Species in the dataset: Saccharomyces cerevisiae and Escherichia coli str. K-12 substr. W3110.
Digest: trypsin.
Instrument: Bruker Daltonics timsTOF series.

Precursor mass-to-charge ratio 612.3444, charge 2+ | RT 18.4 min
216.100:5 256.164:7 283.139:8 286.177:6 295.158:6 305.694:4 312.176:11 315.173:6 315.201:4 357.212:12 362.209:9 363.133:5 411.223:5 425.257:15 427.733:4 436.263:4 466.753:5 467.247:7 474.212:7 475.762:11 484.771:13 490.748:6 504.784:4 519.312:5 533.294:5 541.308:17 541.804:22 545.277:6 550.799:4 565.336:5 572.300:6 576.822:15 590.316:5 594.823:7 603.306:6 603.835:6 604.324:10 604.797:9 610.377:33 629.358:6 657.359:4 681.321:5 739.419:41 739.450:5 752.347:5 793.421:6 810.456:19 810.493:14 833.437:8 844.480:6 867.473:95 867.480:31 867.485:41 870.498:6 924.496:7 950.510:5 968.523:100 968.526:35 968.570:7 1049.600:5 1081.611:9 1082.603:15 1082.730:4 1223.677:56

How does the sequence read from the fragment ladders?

With a charge of 2+, the precursor at m/z 612.3444 amounts to 1222.674 Da as a neutral molecule.

y series from the C-terminal end, starting value H2O + H+ (19.018):
y2 312.176: +293.158 = tentatively H + R, order unknown
y3 425.257: +113.081 = L/I
y5 610.377: +185.120 = tentatively G + K, order unknown
y6 739.419: +129.042 = E
y7 810.456: +71.037 = A
y8 867.480: +57.024 = G
y9 968.526: +101.046 = T
y10 1081.611: +113.085 = L/I
Remaining mass between the last y ion and MH+: 142.07 = tentatively A + A

Take a proton (1.007) as the start and read the b series from the N-terminus:
b(n) 256.164: +255.157 = tentatively R + V, order unknown
b(n) 357.212: +101.048 = T

Partial sequence: [142.07]LTGAE[185.120]L[293.158]. Mass does not tell L from I, so L stands for either.

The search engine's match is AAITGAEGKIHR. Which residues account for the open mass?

AA accounts for the 142.07 gap (calc. 142.074).
GK accounts for the 185.120 gap (calc. 185.116).
HR accounts for the 293.158 gap (calc. 293.160).
Total: 1222.678 Da calculated, 1222.674 Da from the precursor.

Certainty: 0.99
Fragment ions: 1223.677: precursor | 739.419: y6 | 968.526: y9 | 610.377: y5 | 867.480: y8 | 810.456: y7 | 541.308: y10^2 | 425.257: y3 | 576.822: y11^2 | 484.771: y9^2 | 357.212: b4 | 312.176: y2 | 475.762: y9-H2O^2 | 1081.611: y10 | 256.164: b3 | 793.421: y7-NH3 | 603.835: precursor-NH3^2 | 286.177: internal-AIT | 950.510: y9-H2O | 436.263: internal-GKIH